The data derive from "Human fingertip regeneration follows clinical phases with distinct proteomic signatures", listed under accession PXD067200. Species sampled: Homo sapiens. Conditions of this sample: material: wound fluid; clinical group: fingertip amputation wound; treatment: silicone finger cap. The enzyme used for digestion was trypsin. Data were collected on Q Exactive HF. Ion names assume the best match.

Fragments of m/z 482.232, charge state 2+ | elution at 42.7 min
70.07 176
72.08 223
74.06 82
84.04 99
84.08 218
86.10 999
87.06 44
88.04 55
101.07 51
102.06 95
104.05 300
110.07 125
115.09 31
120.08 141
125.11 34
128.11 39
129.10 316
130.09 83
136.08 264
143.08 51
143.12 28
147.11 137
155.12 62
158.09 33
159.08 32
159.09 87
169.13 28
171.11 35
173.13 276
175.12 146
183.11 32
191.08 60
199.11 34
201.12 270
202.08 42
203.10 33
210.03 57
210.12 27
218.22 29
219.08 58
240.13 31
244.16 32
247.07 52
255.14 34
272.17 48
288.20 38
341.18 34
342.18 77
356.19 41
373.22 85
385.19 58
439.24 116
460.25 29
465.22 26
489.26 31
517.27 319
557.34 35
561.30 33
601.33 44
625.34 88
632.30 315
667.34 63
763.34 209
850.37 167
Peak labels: 70.07 imm. P, 74.06 imm. T, 86.10 imm. L/I, 88.04 imm. D, 104.05 imm. M, 158.09 y1-NH3, 171.11 internal PT-CO, 173.13 a2, 175.12 y1, 183.11 b2-H2O, 191.08 internal SM-CO, 199.11 internal PT, 201.12 b2, 219.08 internal SM, 247.07 internal MD, 356.19 y3-NH3, 373.22 y3, 460.25 y4, 517.27 y5, 632.30 y6, 763.34 y7, 850.37 y8
Possible sequences:
#1 LSMDGSPTR - 0.99
Molecular formula: C38H66N12O15S; Monoisotopic mass: 962.4491 Da; Intensity explained: 54%; Bond coverage: 7 of 8; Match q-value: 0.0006; Protein: Plasma kallikrein (KLKB1, P03952); Protein positions: 351-359; Organism: Homo sapiens; Observed mass: 962.449 Da; Residues the ladder does not order: P7-T8